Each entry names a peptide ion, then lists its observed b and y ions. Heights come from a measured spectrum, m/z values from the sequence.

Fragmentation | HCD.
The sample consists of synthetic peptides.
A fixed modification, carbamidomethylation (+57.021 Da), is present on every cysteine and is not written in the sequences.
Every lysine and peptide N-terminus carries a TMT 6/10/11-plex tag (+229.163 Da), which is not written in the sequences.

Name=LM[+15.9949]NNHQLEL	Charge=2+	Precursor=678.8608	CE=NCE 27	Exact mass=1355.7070
"m/z (Th)","I(rel) [%]","annotation"
"261.1445","1","y2"
"343.2543","2","b1"
"374.2286","1","y3"
"428.2209","15","b5²⁺"
"492.2502","100","b6²⁺"
"502.2871","5","y4"
"548.7922","69","b7²⁺"
"613.3135","84","b8²⁺"
"639.3461","4","y5"
"718.3755","6","b4"
"855.4344","15","b5"
"983.4930","2","b6"
END

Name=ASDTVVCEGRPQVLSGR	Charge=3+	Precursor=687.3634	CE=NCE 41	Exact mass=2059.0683
"m/z (Th)","I(rel) [%]","annotation"
"175.1190","55","y1"
"232.1404","12","y2"
"301.2073","24","b1"
"319.1725","19","y3"
"378.7218","8","y7²⁺"
"388.2393","12","b2"
"432.2565","24","y4"
"456.7723","3","y8²⁺"
"485.2831","42","y9²⁺"
"503.2663","91","b3"
"531.3250","18","y5"
"549.8044","5","y10²⁺"
"604.3140","100","b4"
"629.8197","5","y11²⁺"
"652.8270","9","b10²⁺"
"659.3835","15","y6"
"679.3539","8","y12²⁺"
"703.3824","81","b5"
"728.8881","6","y13²⁺"
"756.4363","99","y7"
"765.3826","14","b12²⁺"
"779.4119","35","y14²⁺"
"802.4508","29","b6"
"814.9168","5","b13²⁺"
"836.9254","4","y15²⁺"
"871.4589","10","b14²⁺"
"880.4414","8","y16²⁺"
"914.9749","3","b15²⁺"
"943.4856","9","b16²⁺"
"962.4814","5","b7"
"969.5588","3","y9"
"1091.5240","5","b8"
"1098.6014","4","y10"
"1148.5455","3","b9"
"1258.6321","1","y11"
"1357.7004","1","y12"
"1401.6993","2","b11"
END

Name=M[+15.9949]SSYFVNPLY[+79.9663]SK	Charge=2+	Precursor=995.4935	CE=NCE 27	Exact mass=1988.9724
"m/z (Th)","I(rel) [%]","annotation"
"376.2757","30","y1"
"377.2056","24","b1"
"463.3078","43","y2"
"464.2376","13","b2"
"551.2697","18","b3"
"706.3374","24","y3"
"714.3330","25","b4"
"861.4014","18","b5"
"916.4742","100","y5"
"960.4698","60","b6"
"1030.5172","71","y6"
"1074.5127","51","b7"
"1129.5856","21","y7"
"1276.6541","25","y8"
"1284.6495","6","b9"
"1439.7173","6","y9"
"1613.7814","13","y11"
END

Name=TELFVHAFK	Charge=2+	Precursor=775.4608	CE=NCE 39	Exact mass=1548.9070
"m/z (Th)","I(rel) [%]","annotation"
"331.2179","21","b1"
"366.2237","10","y4²⁺"
"376.2757","57","y1"
"460.2605","70","b2"
"478.7738","6","b6²⁺"
"514.2924","2","b7²⁺"
"523.3442","57","y2"
"545.8342","2","y7²⁺"
"573.3445","73","b3"
"594.3813","62","y3"
"720.4130","100","b4"
"731.4402","71","y4"
"819.4814","69","b5"
"830.5086","29","y5"
"956.5403","31","b6"
"977.5770","17","y6"
"1027.5774","17","b7"
"1090.6610","8","y7"
"1174.6458","5","b8"
"1219.7036","4","y8"
END

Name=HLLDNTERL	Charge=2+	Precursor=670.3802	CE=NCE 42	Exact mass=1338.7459
"m/z (Th)","I(rel) [%]","annotation"
"132.1019","3","y1"
"288.2030","31","y2"
"354.7157","19","b4²⁺"
"367.2291","100","b1"
"411.7372","9","b5²⁺"
"417.2456","6","y3"
"462.2610","2","b6²⁺"
"480.3132","54","b2"
"518.2933","6","y4"
"593.3973","21","b3"
"604.8329","4","b8²⁺"
"632.3362","67","y5"
"708.4242","42","b4"
"747.3632","20","y6"
"822.4671","14","b5"
"860.4472","32","y7"
"923.5148","4","b6"
"973.5313","19","y8"
"1052.5574","7","b7"
END

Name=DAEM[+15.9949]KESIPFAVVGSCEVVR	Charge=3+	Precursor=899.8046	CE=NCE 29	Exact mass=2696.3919
"m/z (Th)","I(rel) [%]","annotation"
"175.1190","10","y1"
"274.1874","2","y2"
"345.1971","8","b1"
"373.2558","3","y3"
"416.2343","4","b2"
"525.2887","2","b5²⁺"
"545.2769","6","b3"
"589.8100","8","b6²⁺"
"633.3260","39","b7²⁺"
"660.3425","12","y12²⁺"
"689.8680","100","b8²⁺"
"738.3944","5","b9²⁺"
"749.3610","5","y6"
"806.3825","29","y7"
"811.9286","16","b10²⁺"
"847.4472","23","b11²⁺"
"896.9814","25","b12²⁺"
"905.4509","26","y8"
"946.5156","11","b13²⁺"
"975.0264","4","b14²⁺"
"1003.5507","3","y16²⁺"
"1004.5193","13","y9"
"1075.5564","15","y10"
"1077.0685","4","y17²⁺"
"1177.1083","4","y19²⁺"
"1222.6249","7","y11"
"1262.1473","4","b19²⁺"
"1319.6776","68","y12"
"1378.7289","5","b8"
"1432.7617","3","y13"
"1519.7937","4","y14"
END

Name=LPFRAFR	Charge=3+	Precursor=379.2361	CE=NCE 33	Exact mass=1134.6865
"m/z (Th)","I(rel) [%]","annotation"
"175.1190","20","y1"
"197.1159","1","y3²⁺"
"275.1664","2","y4²⁺"
"322.1874","12","y2"
"343.2543","100","b1"
"348.7007","1","y5²⁺"
"372.2419","17","b4²⁺"
"393.2245","40","y3"
"397.2270","51","y6²⁺"
"407.7605","7","b5²⁺"
"440.3070","4","b2"
"481.2947","9","b6²⁺"
"587.3754","8","b3"
"793.4468","4","y6"
END

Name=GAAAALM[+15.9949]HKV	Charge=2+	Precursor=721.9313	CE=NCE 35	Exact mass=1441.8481
"m/z (Th)","I(rel) [%]","annotation"
"287.1917","25","b1"
"358.2288","50","b2"
"429.2659","64","b3"
"475.3441","74","y2"
"500.3030","73","b4"
"571.3401","92","b5"
"612.4031","73","y3"
"663.3918","45","b9²⁺"
"684.4242","100","b6"
"759.4385","14","y4"
"831.4596","18","b7"
"872.5225","8","y5"
"943.5596","10","y6"
"968.5185","10","b8"
"1014.5967","5","y7"
END

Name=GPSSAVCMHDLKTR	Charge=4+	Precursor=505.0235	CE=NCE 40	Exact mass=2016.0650
"m/z (Th)","I(rel) [%]","annotation"
"175.1190","61","y1"
"276.1666","5","y2"
"287.1917","47","b1"
"333.5363","17","y6³⁺"
"373.7579","45","y4²⁺"
"384.2444","3","b2"
"430.5601","7","y8³⁺"
"431.2714","28","y5²⁺"
"471.2765","33","b3"
"487.2619","4","y10³⁺"
"499.8009","72","y6²⁺"
"558.3085","97","b4"
"565.3211","58","y7²⁺"
"629.3456","100","b5"
"645.3364","87","y8²⁺"
"694.8706","20","y9²⁺"
"728.4140","17","b6"
"730.3892","4","y10²⁺"
"746.5086","11","y4"
"773.9052","5","y11²⁺"
"861.5355","11","y5"
"888.4446","5","b7"
"998.5944","4","y6"
END

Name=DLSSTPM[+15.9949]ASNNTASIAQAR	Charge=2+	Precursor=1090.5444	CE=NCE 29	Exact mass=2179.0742
"m/z (Th)","I(rel) [%]","annotation"
"175.1190","18","y1"
"246.1561","6","y2"
"345.1971","50","b1"
"374.2146","8","y3"
"445.2518","21","y4"
"458.2812","37","b2"
"545.3132","34","b3"
"558.3358","6","y5"
"632.3453","37","b4"
"645.3679","13","y6"
"716.4050","16","y7"
"724.3516","10","y14²⁺"
"733.3929","100","b5"
"774.8754","1","y15²⁺"
"817.4526","7","y8"
"918.4495","1","y18²⁺"
"931.4955","10","y9"
"977.4811","7","b7"
"1045.5385","18","y10"
"1048.5182","10","b8"
"1132.5706","24","y11"
"1135.5503","6","b9"
"1203.6077","21","y12"
"1249.5931","4","b10"
"1350.6431","3","y13"
"1363.6361","4","b11"
"1447.6958","55","y14"
"1464.6838","3","b12"
"1535.7209","4","b13"
"1548.7435","8","y15"
"1622.7529","3","b14"
"1635.7755","8","y16"
"1722.8075","10","y17"
"1735.8370","3","b15"
"1806.8741","3","b16"
"1835.8916","7","y18"
"1934.9327","2","b17"
END

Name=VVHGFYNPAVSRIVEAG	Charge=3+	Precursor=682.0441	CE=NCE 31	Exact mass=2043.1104
"m/z (Th)","I(rel) [%]","annotation"
"147.0764","9","y2"
"276.1190","3","y3"
"283.1866","28","b3²⁺"
"311.6974","95","b4²⁺"
"329.2386","7","b1"
"385.2315","85","b5²⁺"
"428.3070","18","b2"
"466.7632","39","b6²⁺"
"499.7851","24","y10²⁺"
"523.7847","100","b7²⁺"
"565.3660","20","b3"
"572.3110","16","b8²⁺"
"607.8296","10","b9²⁺"
"622.3874","19","b4"
"644.3726","4","y6"
"657.3638","8","b10²⁺"
"731.4046","17","y7"
"769.4558","18","b5"
"778.9304","2","b12²⁺"
"830.4730","25","y8"
"835.4724","4","b13²⁺"
"885.0067","6","b14²⁺"
"901.5101","16","y9"
"932.5192","8","b6"
"949.5280","11","b15²⁺"
"998.5629","75","y10"
"1046.5621","15","b7"
"1112.6058","17","y11"
"1275.6692","7","y12"
END

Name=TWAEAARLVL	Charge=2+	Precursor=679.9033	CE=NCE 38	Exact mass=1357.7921
"m/z (Th)","I(rel) [%]","annotation"
"132.1019","6","y1"
"231.1703","30","y2"
"331.2179","77","b1"
"500.3555","7","y4"
"508.2798","100","b7²⁺"
"514.7980","3","y9²⁺"
"517.2972","29","b2"
"564.8218","29","b8²⁺"
"588.3343","32","b3"
"614.3560","35","b9²⁺"
"642.4297","43","y6"
"717.3769","76","b4"
"771.4723","15","y7"
"788.4140","43","b5"
"842.5094","31","y8"
"859.4511","18","b6"
"1028.5887","40","y9"
END

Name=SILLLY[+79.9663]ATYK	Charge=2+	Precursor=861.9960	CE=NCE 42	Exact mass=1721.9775
"m/z (Th)","I(rel) [%]","annotation"
"317.2022","92","b1"
"376.2757","62","y1"
"430.2863","92","b2"
"539.3391","32","y2"
"543.3704","100","b3"
"640.3867","23","y3"
"656.4544","70","b4"
"711.4238","24","y4"
"769.5385","35","b5"
"954.4535","10","y5"
"1012.5682","10","b6"
"1067.5376","10","y6"
"1083.6052","3","b7"
"1180.6217","4","y7"
"1293.7057","2","y8"
END